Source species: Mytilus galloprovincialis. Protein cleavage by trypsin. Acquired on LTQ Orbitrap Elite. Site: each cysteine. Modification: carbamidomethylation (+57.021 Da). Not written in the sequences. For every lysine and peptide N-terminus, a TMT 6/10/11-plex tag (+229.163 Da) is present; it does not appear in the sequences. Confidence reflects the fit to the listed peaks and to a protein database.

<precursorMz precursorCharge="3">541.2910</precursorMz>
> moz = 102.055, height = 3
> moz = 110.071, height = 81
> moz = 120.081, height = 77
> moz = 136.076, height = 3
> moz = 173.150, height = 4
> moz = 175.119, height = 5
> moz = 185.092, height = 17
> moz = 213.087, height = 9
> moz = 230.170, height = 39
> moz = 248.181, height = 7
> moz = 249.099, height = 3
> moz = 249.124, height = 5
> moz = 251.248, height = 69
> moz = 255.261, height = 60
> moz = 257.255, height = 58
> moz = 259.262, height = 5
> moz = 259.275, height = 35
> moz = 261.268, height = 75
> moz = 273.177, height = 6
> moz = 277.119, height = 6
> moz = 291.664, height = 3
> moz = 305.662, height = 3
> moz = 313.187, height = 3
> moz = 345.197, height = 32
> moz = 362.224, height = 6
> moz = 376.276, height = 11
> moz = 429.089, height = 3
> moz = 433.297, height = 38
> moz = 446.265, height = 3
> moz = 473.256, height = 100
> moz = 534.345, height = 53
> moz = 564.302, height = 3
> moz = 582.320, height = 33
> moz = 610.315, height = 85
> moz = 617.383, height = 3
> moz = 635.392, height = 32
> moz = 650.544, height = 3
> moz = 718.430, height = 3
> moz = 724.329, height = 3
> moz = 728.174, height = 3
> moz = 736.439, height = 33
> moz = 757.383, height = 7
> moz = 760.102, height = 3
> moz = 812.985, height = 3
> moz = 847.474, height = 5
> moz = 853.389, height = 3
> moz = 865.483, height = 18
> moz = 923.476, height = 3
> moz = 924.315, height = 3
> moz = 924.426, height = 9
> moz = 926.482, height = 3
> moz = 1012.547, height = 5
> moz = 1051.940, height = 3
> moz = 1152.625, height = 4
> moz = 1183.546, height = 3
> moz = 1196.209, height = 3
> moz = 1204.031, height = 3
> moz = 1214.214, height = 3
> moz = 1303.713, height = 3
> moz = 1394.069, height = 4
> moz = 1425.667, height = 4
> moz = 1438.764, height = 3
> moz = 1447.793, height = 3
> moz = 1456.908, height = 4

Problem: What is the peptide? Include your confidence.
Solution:
* DQHFETTTGK (very high, 99%)

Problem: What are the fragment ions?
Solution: 102.055 is E immonium, 110.071 is H immonium, 120.081 is F immonium, 230.170 is intact tag, 249.124 is int. FE-CO, 277.119 is int. FE, 305.662 is b3++, 345.197 is b1, 376.276 is y1, 433.297 is y2, 473.256 is b2, 534.345 is y3, 582.320 is a3, 610.315 is b3, 617.383 is y4-H2O, 635.392 is y4, 718.430 is y5-H2O, 736.439 is y5, 757.383 is b4, 847.474 is y6-H2O, 865.483 is y6, 1012.547 is y7

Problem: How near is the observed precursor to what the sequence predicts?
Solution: theoretical_mz=541.2911; error=-0.1 ppm.